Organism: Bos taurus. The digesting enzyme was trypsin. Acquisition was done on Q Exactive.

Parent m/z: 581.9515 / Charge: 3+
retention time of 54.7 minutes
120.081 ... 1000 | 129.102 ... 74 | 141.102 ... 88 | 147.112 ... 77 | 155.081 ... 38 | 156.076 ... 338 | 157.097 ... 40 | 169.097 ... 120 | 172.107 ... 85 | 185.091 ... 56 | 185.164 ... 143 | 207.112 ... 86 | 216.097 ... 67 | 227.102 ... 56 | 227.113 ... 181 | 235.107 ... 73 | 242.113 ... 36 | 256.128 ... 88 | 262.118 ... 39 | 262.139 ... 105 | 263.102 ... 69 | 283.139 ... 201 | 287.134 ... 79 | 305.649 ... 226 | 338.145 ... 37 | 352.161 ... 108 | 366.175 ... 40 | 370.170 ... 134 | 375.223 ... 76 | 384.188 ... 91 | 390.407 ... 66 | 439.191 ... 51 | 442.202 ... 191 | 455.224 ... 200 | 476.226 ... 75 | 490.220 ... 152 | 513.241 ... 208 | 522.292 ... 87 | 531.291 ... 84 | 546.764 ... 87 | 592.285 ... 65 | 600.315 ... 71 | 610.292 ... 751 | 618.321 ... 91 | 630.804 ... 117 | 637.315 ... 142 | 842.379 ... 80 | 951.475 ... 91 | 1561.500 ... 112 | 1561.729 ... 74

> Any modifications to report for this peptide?
No.

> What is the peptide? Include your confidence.
VGLNFSPGQSFPASQAH (high)

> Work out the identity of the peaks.
120.081 -> Imm-F; 129.102 -> a_2; 141.102 -> internal PA-CO; 155.081 -> internal PG; 156.076 -> y_1; 157.097 -> b_2; 169.097 -> internal PA; 185.091 -> internal SP; 207.112 -> internal FS-CO; 216.097 -> internal QS; 227.113 -> y_2; 235.107 -> internal FS; 242.113 -> internal SPG; 256.128 -> internal PAS; 262.118 -> internal NF; 283.139 -> internal PGQ; 287.134 -> internal ASQ; 305.649 -> y_6++; 338.145 -> y_3-NH3; 370.170 -> internal SPGQ; 384.188 -> internal PASQ; 442.202 -> y_4; 455.224 -> internal PASQA; 513.241 -> y_5; 531.291 -> b_5; 592.285 -> y_6-H2O; 600.315 -> b_6-H2O; 610.292 -> y_6; 618.321 -> b_6

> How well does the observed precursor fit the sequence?
The computed m/z is 581.9532; the error is therefore -2.8 ppm.

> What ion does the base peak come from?
Peak m/z 120.081 -> Imm-F: the immonium ion of phenylalanine.

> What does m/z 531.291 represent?
That's b_5 at m/z 531.291, in other words the first 5 residues (VGLNF), charge 1+.

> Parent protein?
Alpha-2-macroglobulin (A2M, Q7SIH1), residues 568 to 584.